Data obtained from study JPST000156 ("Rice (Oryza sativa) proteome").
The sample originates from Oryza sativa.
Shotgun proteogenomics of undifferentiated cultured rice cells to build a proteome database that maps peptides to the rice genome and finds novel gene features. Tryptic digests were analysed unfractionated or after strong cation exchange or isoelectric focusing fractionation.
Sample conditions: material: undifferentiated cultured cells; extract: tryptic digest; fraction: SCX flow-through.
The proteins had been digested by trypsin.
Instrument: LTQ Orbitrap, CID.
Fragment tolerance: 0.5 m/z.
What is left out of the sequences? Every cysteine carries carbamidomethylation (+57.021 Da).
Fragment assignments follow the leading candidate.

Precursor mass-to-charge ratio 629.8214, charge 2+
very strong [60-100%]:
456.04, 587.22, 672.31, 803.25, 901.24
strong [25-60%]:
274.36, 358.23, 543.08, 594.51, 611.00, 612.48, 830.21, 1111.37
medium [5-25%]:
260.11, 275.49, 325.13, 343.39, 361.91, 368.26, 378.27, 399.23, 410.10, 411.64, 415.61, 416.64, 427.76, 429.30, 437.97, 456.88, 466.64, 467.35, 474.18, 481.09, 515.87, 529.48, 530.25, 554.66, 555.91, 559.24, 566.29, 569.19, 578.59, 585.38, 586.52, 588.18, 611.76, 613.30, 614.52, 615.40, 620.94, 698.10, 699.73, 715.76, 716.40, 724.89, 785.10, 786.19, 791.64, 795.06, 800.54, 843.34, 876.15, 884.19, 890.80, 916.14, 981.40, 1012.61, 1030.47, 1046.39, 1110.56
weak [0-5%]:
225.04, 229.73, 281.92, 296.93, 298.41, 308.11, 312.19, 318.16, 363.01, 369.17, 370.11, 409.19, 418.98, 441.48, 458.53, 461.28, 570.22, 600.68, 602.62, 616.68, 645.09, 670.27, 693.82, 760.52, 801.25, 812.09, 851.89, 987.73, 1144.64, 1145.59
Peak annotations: 358.23 is y3 +PLE; 429.30 is y4 +A; 543.08 is y5 +N; 672.31 is y6 +E; 803.25 is y7 +M; 916.14 is y8 +I; 456.04 is b5; 587.22 is b6 +M; 716.40 is b7 +E; 830.21 is b8 +N; 901.24 is b9 +A; 1111.37 is b11 +PL; 785.10 is y7-H2O; 786.19 is y7-NH3; 325.13 is b4-H2O; 437.97 is b5-H2O; 569.19 is b6-H2O; 698.10 is b7-H2O; 884.19 is b9-NH3; 620.94 is precursor-H2O^2; 456.88 is b5+i; 570.22 is b6-H2O+i; 588.18 is b6+i
Sequence: LSAAIMENAPLE
Confidence in the match: 0.99
Mods: none; Elemental formula: C54H91N13O19S; Theoretical neutral mass: 1257.6275 Da; Precursor error: +0.6 ppm; Share of listed intensity explained: 54%; Bond coverage: 7 of 11; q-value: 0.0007; Precursor neutral mass: 1257.628 Da; Order not fixed by the main ion series: L1-A4, P10-L11